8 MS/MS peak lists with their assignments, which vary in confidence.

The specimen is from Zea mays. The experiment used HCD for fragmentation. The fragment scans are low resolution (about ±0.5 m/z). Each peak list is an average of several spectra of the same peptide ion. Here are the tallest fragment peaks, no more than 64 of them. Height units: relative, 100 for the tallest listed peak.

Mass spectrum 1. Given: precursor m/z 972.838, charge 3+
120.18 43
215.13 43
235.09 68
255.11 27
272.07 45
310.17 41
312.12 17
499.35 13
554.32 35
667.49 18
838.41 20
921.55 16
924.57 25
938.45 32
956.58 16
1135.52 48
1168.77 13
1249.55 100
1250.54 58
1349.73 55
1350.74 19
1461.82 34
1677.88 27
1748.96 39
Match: ATVLNNELTIVASEIVNFDSELPHYK [0.90]
Elemental formula: C131H206N32O43
Monoisotopic mass: 2915.4917 Da
Intensity explained: 64%
Peak assignments: {"Imm-F": 120.18, "b3-NH3": 255.11, "b3": 272.07, "y2": 310.17, "b5": 499.35, "b8-NH3": 838.41, "y16(2+)": 924.57, "b9": 956.58, "y9": 1135.52, "b11": 1168.77, "y10": 1249.55, "y10 M+1": 1250.54, "y12": 1461.82, "y14": 1677.88, "y15": 1748.96}

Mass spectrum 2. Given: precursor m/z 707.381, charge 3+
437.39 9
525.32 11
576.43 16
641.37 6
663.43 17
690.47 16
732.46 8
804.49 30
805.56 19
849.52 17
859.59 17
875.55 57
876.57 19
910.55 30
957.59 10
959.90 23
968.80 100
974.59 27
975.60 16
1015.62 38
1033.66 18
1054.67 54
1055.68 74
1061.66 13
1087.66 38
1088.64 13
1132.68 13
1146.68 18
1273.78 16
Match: ALGGNSPIHSVLVANNGMAAVK [0.90]
Elemental formula: C91H154N28O28S
Monoisotopic mass: 2119.1208 Da
Intensity explained: 61%
Peak assignments: {"y6": 576.43, "y7": 690.47, "y8": 804.49, "y8 M+1": 805.56, "y9": 875.55, "y9 M+1": 876.57, "y10-NH3": 957.59, "y20(2+)": 968.80, "y10": 974.59, "y10 M+1": 975.60, "b11-H2O": 1015.62, "b11": 1033.66, "y11": 1087.66, "y11 M+1": 1088.64, "b12": 1146.68, "y13": 1273.78}

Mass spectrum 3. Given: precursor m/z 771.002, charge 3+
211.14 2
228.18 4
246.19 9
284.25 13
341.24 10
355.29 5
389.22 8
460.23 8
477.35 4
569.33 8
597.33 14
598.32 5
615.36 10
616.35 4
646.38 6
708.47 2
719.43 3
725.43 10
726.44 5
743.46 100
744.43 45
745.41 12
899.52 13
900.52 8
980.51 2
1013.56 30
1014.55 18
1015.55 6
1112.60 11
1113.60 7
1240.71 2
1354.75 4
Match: ASC[Carbamidomethyl]LMC[Carbamidomethyl]AYNQVNGVPMC[Carbamidomethyl]AHK [0.90]
Elemental formula: C94H151N29O29S5
Monoisotopic mass: 2309.9836 Da
Intensity explained: 66%
Peak assignments: {"y2": 284.25, "y3": 355.29, "y5": 646.38, "y6-H2O": 725.43, "y6": 743.46, "y6 M+1": 744.43, "y8": 899.52, "y8 M+1": 900.52, "y9": 1013.56, "y10": 1112.60, "y10 M+1": 1113.60, "y11": 1240.71, "y12": 1354.75}

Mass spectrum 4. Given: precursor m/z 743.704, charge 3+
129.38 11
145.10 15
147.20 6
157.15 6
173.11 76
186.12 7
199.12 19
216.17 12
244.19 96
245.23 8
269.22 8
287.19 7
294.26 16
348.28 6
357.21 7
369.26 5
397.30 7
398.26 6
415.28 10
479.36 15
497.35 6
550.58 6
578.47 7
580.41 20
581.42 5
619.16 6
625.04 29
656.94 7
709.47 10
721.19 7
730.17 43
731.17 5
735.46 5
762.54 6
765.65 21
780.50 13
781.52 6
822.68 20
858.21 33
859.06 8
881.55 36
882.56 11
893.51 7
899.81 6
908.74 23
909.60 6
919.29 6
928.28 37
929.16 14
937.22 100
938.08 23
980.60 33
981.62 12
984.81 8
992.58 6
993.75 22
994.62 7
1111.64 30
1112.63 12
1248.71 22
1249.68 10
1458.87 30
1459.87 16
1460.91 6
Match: DGALGTANAPIHMVTAETGQFK [0.99]
Elemental formula: C96H153N27O32S
Monoisotopic mass: 2228.0896 Da
Intensity explained: 77%
Peak assignments: {"a2": 145.10, "y1": 147.20, "b2": 173.11, "a3": 216.17, "b3": 244.19, "y2": 294.26, "b4": 357.21, "y4": 479.36, "b6-H2O": 497.35, "y5": 580.41, "y5 M+1": 581.42, "y11(2+)": 625.04, "y6": 709.47, "y13(2+)": 730.17, "y7-H2O": 762.54, "y14(2+)": 765.65, "y7": 780.50, "y7 M+1": 781.52, "y15(2+)": 822.68, "y16(2+)": 858.21, "y8": 881.55, "y8 M+1": 882.56, "y17(2+)": 908.74, "y18-H2O(2+)": 928.28, "y18(2+)": 937.22, "y9": 980.60, "y19-H2O(2+)": 984.81, "y19(2+)": 993.75, "y10": 1111.64, "y10 M+1": 1112.63, "y11": 1248.71, "y13": 1458.87, "y13 M+1": 1459.87}

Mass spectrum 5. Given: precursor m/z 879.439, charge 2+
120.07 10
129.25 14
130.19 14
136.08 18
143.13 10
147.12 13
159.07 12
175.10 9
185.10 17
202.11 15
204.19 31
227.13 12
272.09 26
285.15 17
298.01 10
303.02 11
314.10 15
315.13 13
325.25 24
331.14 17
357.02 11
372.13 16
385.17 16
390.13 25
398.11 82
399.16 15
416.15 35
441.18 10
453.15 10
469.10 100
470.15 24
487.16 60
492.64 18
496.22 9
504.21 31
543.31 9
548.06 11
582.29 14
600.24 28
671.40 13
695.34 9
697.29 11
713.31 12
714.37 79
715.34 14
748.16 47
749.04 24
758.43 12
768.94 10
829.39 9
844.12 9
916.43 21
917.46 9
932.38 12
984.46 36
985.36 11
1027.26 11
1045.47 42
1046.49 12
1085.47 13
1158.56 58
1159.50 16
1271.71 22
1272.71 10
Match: [Acetyl]-ASNTAILESDPLNWGK [0.99]
Elemental formula: C77H120N20O27
Monoisotopic mass: 1756.8632 Da
Intensity explained: 58%
Peak assignments: {"y1": 147.12, "Imm-W": 159.07, "y2": 204.19, "b3-NH3": 298.01, "b3": 315.13, "y3-H2O": 372.13, "y3": 390.13, "b4-H2O": 398.11, "b4": 416.15, "b5-H2O": 469.10, "b5": 487.16, "y4": 504.21, "b6-H2O": 582.29, "b6": 600.24, "b7-H2O": 695.34, "b7": 713.31, "y6": 714.37, "y6 M+1": 715.34, "y7": 829.39, "y8": 916.43, "y8 M+1": 917.46, "y9": 1045.47, "y9 M+1": 1046.49, "y10": 1158.56, "y10 M+1": 1159.50, "y11": 1271.71, "y11 M+1": 1272.71}

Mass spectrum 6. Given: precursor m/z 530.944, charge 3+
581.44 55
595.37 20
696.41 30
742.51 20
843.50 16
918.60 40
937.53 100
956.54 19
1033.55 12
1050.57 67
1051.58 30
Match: AVQIELDDLFHYK [0.60]
Peak assignments: {"y9-H2O(2+)": 581.44, "y7": 937.53, "y8-NH3": 1033.55, "y8": 1050.57, "y8 M+1": 1051.58}

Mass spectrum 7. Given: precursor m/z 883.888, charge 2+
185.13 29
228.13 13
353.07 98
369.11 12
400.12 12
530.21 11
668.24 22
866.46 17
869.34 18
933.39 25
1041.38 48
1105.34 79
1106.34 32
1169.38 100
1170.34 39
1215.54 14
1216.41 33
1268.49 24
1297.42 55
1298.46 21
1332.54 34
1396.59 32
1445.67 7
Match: EQIVQGDVDDM[Oxidation]M[Oxidation]AQR [0.90]
Elemental formula: C69H115N21O29S2
Monoisotopic mass: 1765.7611 Da
Intensity explained: 50%
Peak assignments: {"b3-H2O": 353.07, "y5": 668.24, "b8": 869.34, "y10": 1169.38, "y10 M+1": 1170.34, "y11": 1297.42, "y11 M+1": 1298.46, "y12": 1396.59}

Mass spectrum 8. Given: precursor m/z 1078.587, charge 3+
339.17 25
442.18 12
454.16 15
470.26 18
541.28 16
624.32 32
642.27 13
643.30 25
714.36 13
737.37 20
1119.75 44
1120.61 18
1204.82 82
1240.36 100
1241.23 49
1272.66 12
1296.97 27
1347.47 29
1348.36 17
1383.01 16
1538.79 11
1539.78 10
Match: AVLDAATIAGLTPLQLFHETTATALAYGIYK [0.90]
Elemental formula: C150H237N35O44
Monoisotopic mass: 3232.7384 Da
Intensity explained: 79%
Peak assignments: {"a5 or b10(2+)": 442.18, "b5": 470.26, "b6": 541.28, "b7-H2O": 624.32, "b7": 642.27, "y5": 643.30, "y6": 714.36, "b8-H2O": 737.37, "y20(2+)": 1119.75, "y22(2+)": 1204.82, "y23(2+)": 1240.36, "y12": 1272.66, "y24(2+)": 1296.97, "y25(2+)": 1347.47, "y26(2+)": 1383.01, "y14": 1538.79, "y14 M+1": 1539.78}